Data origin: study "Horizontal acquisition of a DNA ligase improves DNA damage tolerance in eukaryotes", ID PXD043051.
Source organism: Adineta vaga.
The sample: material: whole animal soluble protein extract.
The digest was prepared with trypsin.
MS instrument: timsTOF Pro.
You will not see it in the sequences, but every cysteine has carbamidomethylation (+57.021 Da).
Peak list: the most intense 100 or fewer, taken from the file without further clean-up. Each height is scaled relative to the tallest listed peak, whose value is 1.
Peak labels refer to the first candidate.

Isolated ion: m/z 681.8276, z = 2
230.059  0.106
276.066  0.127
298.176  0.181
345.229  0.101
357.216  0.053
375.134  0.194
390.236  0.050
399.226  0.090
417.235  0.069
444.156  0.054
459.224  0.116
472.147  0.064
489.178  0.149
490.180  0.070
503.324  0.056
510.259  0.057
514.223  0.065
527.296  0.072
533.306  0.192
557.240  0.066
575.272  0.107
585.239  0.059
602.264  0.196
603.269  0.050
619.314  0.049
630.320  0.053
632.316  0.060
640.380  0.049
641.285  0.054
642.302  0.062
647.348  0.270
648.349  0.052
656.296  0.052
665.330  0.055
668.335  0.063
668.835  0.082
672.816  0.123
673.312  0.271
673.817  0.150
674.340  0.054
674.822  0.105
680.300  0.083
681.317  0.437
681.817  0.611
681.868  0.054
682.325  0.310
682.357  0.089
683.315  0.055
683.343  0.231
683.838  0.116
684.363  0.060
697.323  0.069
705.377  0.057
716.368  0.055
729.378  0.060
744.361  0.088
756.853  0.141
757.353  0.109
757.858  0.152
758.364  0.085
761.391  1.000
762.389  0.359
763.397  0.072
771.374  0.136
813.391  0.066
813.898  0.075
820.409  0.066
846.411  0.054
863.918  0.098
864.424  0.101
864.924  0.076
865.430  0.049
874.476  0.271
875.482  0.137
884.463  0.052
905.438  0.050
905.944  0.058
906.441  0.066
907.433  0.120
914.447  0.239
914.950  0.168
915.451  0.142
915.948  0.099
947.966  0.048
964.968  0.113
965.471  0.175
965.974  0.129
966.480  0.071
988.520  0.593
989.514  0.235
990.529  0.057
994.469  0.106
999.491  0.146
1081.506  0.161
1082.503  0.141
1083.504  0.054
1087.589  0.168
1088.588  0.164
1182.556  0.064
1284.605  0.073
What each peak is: 345.229 y3 +GIR, 533.306 y5 +ST, 647.348 y6 +N, 761.391 y7 +N, 874.476 y8 +I, 988.520 y9 +N, 1087.589 y10 +V, 276.066 b2 +CD, 375.134 b3 +V, 489.178 b4 +N, 602.264 b5 +I, 630.320 y6-NH3, 744.361 y7-NH3, 472.147 b4-NH3, 585.239 b5-NH3, 672.816 prec-H2O++, 673.312 prec-NH3++, 490.180 b4 isotope, 603.269 b5 isotope, 648.349 y6 isotope, 673.817 prec-NH3++ isotope, 762.389 y7 isotope, 763.397 y7 2nd isotope, 875.482 y8 isotope, 1088.588 y10 isotope
Rank 1: CDVNINNSTGIR
Certainty: confident
Monoisotopic mass: 1361.6358 Da | Precursor mass error: +3.6 ppm | Explained intensity: 39% | Bond coverage: 7 of 11 | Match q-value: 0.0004 | Precursor neutral mass: 1361.641 Da | Residues the ladder does not order: C1-D2, S8-T9, G10-R12